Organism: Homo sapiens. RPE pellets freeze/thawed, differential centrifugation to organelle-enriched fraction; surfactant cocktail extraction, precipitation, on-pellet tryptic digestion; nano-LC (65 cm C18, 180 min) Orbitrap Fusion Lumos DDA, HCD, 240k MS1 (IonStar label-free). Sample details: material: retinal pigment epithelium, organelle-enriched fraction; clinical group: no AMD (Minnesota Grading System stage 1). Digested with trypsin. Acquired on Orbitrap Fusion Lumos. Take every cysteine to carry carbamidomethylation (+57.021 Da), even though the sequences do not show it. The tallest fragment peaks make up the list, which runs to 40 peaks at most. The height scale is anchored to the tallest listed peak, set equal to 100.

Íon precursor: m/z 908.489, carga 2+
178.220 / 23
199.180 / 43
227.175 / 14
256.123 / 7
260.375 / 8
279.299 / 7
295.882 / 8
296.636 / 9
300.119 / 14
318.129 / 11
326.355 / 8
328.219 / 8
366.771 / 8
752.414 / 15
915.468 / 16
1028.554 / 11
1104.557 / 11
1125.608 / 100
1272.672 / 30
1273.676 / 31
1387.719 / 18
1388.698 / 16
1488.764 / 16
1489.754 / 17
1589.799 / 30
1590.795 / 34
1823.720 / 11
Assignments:
752.414: y6+
915.468: y7+ +Y
1028.554: y8+ +L
1125.608: y9+ +P
1272.672: y10+ +F
1387.719: y11+ +D
1488.764: y12+ +T
1589.799: y13+ +T
227.175: b2+ +II
328.219: b3+ +T
199.180: a2+
300.119: internal-TTD-H2O
318.129: internal-TTD
1273.676: y10+ 13C
1590.795: y13+ 13C
Assignment: IITTDFPLYFVIMSR, 0.99
Modifications: none; Backbone bonds with an ion: 8 of 14; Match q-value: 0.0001; Protein: Ankyrin-1 (ANK1, P16157); Residues: 1054-1068; Neutral mass: 1814.963 Da